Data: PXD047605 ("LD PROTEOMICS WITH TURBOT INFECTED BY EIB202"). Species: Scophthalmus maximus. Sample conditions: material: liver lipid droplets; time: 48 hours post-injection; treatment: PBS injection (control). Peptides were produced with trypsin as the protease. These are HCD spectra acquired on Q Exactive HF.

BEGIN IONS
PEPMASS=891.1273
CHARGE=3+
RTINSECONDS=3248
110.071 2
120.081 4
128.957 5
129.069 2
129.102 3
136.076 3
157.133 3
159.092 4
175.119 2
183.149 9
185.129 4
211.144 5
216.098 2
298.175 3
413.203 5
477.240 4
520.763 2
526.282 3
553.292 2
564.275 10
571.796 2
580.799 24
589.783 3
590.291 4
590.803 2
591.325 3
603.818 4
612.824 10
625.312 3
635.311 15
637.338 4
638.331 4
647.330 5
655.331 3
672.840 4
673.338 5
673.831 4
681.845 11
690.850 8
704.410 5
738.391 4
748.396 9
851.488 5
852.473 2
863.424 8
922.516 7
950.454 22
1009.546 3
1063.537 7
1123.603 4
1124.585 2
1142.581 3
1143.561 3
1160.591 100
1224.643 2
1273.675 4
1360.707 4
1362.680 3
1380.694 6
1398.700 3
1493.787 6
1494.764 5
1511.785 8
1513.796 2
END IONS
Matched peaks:
y(1) +R 175.119
y(4) +STN 477.240
y(5) +S 564.275
y(6) +A 635.311
y(7) +I 748.396
y(8) +D 863.424
y(9) +S 950.454
y(10) +I 1063.537
y(11) +P 1160.591
y(11)(2+) 580.799
y(12) +L 1273.675
y(12)(2+) 637.338
y(13) +S 1360.707
b(2) +LA 185.129
b(6) 591.325
b(7) +I 704.410
b(9) +FA 922.516
b(10) +S 1009.546
b(12) +NT 1224.643
b(12)(2+) 612.824
b(14) +SS 1398.700
b(15) +L 1511.785
y(11)-H2O 1142.581
y(11)-NH3 1143.561
y(11)-H2O(2+) 571.796
b(11)-H2O(2+) 553.292
b(12)-H2O(2+) 603.818
b(13)-H2O(2+) 647.330
b(14)-H2O 1380.694
b(14)-H2O(2+) 690.850
b(15)-H2O 1493.787
b(15)-NH3 1494.764
a(2) 157.133
internal LP-CO 183.149
internal LP 211.144
internal NT 216.098
internal SLP 298.175
internal PISD 413.203
Imm-H 110.071
Imm-F 120.081
First choice: LAPAHTIFASNTSSLPISDIASSTNR (0.99)
Mods: none
Molecular formula: C115H187N33O40
Calculated monoisotopic mass: 2670.3613 Da
Mass error: -0.5 ppm
Backbone bonds with an ion: 17 of 25
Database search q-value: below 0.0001
Precursor neutral mass: 2670.360 Da
Residues the ladder does not order: L1-A2, P3-T6, F8-A9, N11-T12, S23-N25